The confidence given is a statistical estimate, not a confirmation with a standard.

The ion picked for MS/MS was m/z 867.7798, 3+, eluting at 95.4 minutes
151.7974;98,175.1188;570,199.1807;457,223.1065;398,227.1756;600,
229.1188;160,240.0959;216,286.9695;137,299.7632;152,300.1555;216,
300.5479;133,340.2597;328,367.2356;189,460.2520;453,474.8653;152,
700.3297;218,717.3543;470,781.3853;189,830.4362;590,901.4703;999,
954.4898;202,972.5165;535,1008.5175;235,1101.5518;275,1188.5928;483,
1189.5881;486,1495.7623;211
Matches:
* LLLLDESTSALDAASEAALQEGLDR [good]
PTMs: none; Chemical formula: C110H185N29O43; Share of listed intensity explained: 75%; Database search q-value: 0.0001; Source protein: Leptomycin B resistance protein pmd1 (MMYC01_209072, A0A175VX46); Order not fixed by the main ion series: L4-S9, A10-A14, E16-A17, Q20-E21, G22-D24
Annotation: 175.1188 y1, 460.2520 y4, 717.3543 y6, 830.4362 y7, 901.4703 y8, 1101.5518 y10, 1188.5928 y11, 227.1756 b2, 340.2597 b3, 972.5165 b9, 700.3297 y6-NH3, 199.1807 a2, 229.1188 internal LD, 300.1555 internal ALD, 1189.5881 y11 isotope

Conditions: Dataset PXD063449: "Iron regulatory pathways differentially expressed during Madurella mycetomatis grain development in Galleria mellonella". The sample comes from Madurella mycetomatis. Sample conditions: strain: MM55; material: mycelia; treatment: iron limitation; time: 7 days; medium: iron-deplete yeast nitrogen base with glucose and glutamine, pH 6.5; extract: SDS lysate, FASP tryptic digest. For digestion, trypsin was used. Setup: Q Exactive, HCD.